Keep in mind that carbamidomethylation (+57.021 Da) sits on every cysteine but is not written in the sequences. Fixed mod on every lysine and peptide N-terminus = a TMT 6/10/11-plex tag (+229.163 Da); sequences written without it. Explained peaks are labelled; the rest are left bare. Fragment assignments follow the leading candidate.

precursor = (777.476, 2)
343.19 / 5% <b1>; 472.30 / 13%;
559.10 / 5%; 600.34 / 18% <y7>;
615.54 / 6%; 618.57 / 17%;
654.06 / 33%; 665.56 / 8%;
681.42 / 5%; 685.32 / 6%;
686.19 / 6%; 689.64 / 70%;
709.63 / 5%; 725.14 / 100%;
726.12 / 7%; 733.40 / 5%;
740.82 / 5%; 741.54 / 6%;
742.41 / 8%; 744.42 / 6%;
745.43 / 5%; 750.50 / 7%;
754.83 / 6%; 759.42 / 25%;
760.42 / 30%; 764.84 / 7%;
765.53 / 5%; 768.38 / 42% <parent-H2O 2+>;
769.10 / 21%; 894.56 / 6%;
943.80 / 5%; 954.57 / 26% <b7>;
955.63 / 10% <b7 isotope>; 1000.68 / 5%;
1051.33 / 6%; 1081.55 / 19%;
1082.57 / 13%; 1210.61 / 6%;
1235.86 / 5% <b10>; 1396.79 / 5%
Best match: LQSLLGLPAIAAAS
Est. probability: 0.90
Bond coverage: 3 of 13 | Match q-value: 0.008 | Protein's organism: Synechococcus elongatus | Precursor neutral mass: 1552.937 Da | Order not fixed by the main ion series: Q2-L7, P8-I10, A11-S14

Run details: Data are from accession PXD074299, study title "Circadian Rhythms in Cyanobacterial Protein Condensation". Sample species: Synechococcus elongatus PCC 7942 = FACHB-805. Sample conditions: strain: PCC 7942; time: dusk; extract: insoluble pellet fraction. Digestion of the proteins employed trypsin. Fragmentation by CID; spectra measured on Orbitrap Fusion Lumos. Expect fragment mass errors of up to 0.5 m/z.